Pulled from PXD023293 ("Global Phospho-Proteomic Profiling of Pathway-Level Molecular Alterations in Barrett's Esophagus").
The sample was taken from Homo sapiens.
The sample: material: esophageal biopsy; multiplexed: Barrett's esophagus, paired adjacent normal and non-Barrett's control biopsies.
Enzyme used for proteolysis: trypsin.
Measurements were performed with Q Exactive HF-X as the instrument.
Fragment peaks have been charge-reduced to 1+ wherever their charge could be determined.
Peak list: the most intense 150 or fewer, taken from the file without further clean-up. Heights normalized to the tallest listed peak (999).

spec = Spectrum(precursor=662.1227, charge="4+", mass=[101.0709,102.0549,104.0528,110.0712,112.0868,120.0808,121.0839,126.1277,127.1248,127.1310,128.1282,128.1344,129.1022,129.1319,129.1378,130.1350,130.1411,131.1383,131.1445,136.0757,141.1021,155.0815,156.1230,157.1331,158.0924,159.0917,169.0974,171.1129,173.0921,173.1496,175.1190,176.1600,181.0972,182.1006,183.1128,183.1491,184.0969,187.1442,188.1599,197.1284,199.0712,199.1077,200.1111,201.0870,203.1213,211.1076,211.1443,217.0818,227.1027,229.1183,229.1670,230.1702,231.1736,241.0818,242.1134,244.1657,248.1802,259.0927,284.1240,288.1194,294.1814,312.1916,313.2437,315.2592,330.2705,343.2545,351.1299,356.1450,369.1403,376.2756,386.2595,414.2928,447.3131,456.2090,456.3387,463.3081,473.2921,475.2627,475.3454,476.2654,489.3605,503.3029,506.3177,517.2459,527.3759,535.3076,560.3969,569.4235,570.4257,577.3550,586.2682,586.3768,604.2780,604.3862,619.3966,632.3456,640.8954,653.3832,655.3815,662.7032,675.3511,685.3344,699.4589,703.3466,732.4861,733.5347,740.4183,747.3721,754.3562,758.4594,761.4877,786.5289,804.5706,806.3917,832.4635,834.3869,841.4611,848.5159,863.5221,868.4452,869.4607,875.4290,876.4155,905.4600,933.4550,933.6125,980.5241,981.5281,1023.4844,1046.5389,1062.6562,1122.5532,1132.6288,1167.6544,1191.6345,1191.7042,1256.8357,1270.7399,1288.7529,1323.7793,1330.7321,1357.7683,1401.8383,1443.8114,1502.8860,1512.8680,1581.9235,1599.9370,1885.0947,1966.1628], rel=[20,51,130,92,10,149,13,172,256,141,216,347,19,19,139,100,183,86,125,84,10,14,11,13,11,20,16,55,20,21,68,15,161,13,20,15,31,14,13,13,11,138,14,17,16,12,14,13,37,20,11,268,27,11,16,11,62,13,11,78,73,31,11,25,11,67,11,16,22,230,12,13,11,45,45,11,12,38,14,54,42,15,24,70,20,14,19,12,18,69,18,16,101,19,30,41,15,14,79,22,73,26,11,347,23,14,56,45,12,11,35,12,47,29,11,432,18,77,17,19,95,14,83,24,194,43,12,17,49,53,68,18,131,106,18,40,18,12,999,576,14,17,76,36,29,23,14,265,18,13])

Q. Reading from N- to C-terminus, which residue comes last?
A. Lysine, symbol K.

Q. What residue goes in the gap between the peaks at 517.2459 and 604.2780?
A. Observed 87.0321, residue mass 87.0320, matched to serine (S).

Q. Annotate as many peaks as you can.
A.
102.05 → Imm-E
104.05 → Imm-M
126.13 → tag reporter
127.12 → tag reporter
127.13 → tag reporter
128.13 → tag reporter
128.13 → tag reporter
129.13 → tag reporter
129.14 → tag reporter
130.14 → tag reporter
130.14 → tag reporter
131.14 → tag reporter
131.14 → tag reporter
171.11 → int. PT-CO
173.09 → int. EA-CO
181.10 → int. PT-H2O
182.10 → int. PT-H2O isotope
183.15 → int. LP-CO
199.11 → int. PT
200.11 → int. PT isotope
201.09 → int. EA
211.14 → int. LP
227.10 → int. PE
230.17 → whole tag
231.17 → whole tag isotope
241.08 → int. EE-H2O
259.09 → int. EE
294.18 → int. LPT-H2O
312.19 → int. LPT
356.15 → int. PEE
376.28 → y1
517.25 → b3
586.27 → b4-H2O
604.28 → b4
675.35 → a5
685.33 → b5-H2O
703.35 → b5
733.53 → y2
804.57 → y3
806.39 → a6
834.39 → b6
905.46 → a7
933.46 → b7
933.61 → y4
1046.54 → b8
1062.66 → y5
1191.70 → y6
1270.74 → y7-H2O
1288.75 → y7
1401.84 → y8
1502.89 → y9
1581.92 → y10-H2O
1599.94 → y10

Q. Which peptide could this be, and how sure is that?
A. (tmt)-DGDSVMVLPTIPEEEAK(tmt)K(tmt) (99%)

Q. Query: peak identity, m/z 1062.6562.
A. Peak m/z 1062.6562 -> y5: the last 5 residues (EEAKK), charge 1+.

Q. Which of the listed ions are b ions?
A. b3, b4, b5, b6, b7 and b8.

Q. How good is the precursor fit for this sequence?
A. Compared with the calculated m/z (662.1223), the error amounts to +0.6 ppm.